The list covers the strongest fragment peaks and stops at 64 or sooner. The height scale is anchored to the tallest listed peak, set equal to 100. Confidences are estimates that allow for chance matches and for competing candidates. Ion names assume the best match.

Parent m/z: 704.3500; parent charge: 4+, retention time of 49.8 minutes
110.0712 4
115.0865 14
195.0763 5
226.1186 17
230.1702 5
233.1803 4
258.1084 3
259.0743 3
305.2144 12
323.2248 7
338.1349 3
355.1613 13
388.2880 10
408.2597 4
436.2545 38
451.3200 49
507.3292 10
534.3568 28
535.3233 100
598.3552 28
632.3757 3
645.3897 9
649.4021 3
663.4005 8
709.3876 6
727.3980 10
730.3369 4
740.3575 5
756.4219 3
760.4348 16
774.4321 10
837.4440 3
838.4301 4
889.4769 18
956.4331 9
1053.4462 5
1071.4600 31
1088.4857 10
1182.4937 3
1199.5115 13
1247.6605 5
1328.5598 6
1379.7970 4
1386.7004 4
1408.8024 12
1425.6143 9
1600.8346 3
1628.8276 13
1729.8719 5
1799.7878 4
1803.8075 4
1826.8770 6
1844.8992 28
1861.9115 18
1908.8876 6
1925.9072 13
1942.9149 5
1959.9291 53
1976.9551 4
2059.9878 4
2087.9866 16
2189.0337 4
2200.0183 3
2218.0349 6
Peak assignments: 451.3200 y1, 598.3552 y2, 727.3980 y3, 1925.9072 y13, 436.2545 b1, 535.3233 b2, 632.3757 b3, 760.4348 b4, 889.4769 b5, 1386.7004 b9, 1628.8276 b11, 1729.8719 b12, 1844.8992 b13, 1959.9291 b14, 2087.9866 b15, 534.3568 y2-CH4SO, 663.4005 y3-CH4SO, 709.3876 y3-H2O, 837.4440 y4-H2O, 838.4301 y4-NH3, 1861.9115 y13-CH4SO, 1908.8876 y13-NH3, 1826.8770 b13-H2O, 1942.9149 b14-NH3, 2200.0183 b16-NH3, 408.2597 a1, 507.3292 a2, 1600.8346 a11, 2059.9878 a15, 226.1186 internal-PQ, 258.1084 internal-QE, 355.1613 internal-PQE, 740.3575 internal-PEDRLE, 305.2144 cleaved tag
Top candidate: (tmtpro)-MVPQEPEDRLETDDQEM(ox)K(tmtpro), very strong, 99%
Theoretical neutral mass: 2813.3709 Da
Explained intensity: 72%
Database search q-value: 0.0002
Protein match: Calcium/calmodulin-dependent protein kinase type IV (Camk4, P13234)
Protein positions: 417-434
Organism: Rattus norvegicus

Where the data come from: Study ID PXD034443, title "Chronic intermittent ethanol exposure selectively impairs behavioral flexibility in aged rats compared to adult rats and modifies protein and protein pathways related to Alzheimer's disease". This sample is of Rattus norvegicus origin. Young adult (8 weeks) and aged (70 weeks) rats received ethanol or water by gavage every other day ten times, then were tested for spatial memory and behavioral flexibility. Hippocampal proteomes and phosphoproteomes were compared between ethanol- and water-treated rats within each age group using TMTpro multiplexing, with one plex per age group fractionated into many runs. Recorded for this sample: material: hippocampus; time: aged (70 weeks old at start); tmt mix: ethanol gavage and water gavage rats; fraction: 11. Protease: trypsin. MS instrument: Q Exactive HF.